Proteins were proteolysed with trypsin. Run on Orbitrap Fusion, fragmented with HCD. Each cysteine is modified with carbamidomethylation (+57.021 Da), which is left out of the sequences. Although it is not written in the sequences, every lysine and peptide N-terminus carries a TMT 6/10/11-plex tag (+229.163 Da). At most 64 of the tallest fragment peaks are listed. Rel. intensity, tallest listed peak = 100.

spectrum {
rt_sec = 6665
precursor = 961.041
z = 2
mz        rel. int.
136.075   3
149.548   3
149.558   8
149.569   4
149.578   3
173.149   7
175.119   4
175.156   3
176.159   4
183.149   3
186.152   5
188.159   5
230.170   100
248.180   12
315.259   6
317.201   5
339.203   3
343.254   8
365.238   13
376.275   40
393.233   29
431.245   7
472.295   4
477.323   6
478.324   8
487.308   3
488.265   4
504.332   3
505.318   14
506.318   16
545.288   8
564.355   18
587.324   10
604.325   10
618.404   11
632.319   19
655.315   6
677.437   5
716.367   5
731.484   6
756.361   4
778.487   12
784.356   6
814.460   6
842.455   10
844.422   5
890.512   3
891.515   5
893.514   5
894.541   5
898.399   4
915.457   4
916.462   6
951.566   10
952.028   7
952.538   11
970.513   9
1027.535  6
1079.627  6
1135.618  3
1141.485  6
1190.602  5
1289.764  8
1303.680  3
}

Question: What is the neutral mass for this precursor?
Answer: First m/z − 1.00728, then × 2: 1920.067 Da.

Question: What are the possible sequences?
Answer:
1) SNGGSPIQGYIIEK	near certain

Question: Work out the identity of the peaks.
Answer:
230.170  whole tag
376.275  y1
632.319  b5
505.318  y2
952.538  precursor-H2O²⁺ M+1
618.404  y3
842.455  b7
604.325  a5
951.566  y6
970.513  b8
545.288  b4
1289.764  y9
952.028  precursor-H2O²⁺
431.245  b2
1027.535  b9
731.484  y4
1079.627  y7
814.460  a7
894.541  y5
317.201  b1
1190.602  b10
488.265  b3
1303.680  b11
136.075  immonium Y
487.308  y2-H2O
339.203  internal-PIQ